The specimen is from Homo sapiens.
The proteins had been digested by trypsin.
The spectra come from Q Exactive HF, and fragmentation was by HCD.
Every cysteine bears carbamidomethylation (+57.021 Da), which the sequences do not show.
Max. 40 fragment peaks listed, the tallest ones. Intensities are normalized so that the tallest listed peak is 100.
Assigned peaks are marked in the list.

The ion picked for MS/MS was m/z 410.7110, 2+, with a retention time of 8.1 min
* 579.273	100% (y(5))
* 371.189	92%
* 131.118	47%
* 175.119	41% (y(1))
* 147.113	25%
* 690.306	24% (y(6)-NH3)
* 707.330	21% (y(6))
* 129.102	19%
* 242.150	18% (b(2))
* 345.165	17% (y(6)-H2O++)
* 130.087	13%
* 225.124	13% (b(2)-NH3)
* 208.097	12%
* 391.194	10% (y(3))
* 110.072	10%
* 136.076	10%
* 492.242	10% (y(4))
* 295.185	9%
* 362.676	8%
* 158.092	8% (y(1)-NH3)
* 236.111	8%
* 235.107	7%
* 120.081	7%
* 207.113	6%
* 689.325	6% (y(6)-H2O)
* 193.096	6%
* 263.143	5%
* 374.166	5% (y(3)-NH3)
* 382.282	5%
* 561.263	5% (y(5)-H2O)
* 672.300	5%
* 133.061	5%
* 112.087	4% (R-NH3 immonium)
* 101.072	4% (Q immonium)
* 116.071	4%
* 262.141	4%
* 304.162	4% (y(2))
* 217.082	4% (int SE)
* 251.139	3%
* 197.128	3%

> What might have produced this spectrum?
LQSTSER
How sure: 99%
Next best: none

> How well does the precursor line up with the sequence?
The error is -1.5 ppm relative to the theoretical m/z of 410.7116.

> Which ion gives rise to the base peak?
Peak at m/z 579.273, assigned y(5): the last 5 residues (STSER), charge 1+.

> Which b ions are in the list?
b2.